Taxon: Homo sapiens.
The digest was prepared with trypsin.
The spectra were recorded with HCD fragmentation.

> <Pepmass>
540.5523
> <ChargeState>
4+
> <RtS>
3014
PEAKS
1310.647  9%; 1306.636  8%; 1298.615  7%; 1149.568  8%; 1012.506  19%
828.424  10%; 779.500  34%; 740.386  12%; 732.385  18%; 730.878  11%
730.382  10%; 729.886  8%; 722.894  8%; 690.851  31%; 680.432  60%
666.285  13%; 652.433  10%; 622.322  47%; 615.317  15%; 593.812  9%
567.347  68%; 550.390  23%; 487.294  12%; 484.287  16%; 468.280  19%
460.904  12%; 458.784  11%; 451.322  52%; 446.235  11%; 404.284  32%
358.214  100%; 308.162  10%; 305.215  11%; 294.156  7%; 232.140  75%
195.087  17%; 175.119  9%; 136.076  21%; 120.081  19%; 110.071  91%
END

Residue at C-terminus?
The residue is arginine (R).

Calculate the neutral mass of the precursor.
Mass (neutral) 2158.180 Da, computed as (m/z − 1.00728) × 4.

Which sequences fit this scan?
#1 [+304.2071]-VYIVHGVQEDLRVDGR - 99%

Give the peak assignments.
{"175.119": "y1", "232.140": "y2", "446.235": "y4", "358.214": "y6²⁺", "593.812": "y10²⁺", "622.322": "y11²⁺", "690.851": "y12²⁺", "460.904": "y12³⁺", "740.386": "y13²⁺", "404.284": "b1", "567.347": "b2", "680.432": "b3", "779.500": "b4", "458.784": "b5²⁺", "487.294": "b6²⁺", "722.894": "b10²⁺", "652.433": "a3", "195.087": "internal HG", "294.156": "internal VHG", "484.287": "internal DLRV", "110.071": "H immonium", "136.076": "Y immonium", "305.215": "intact tag"}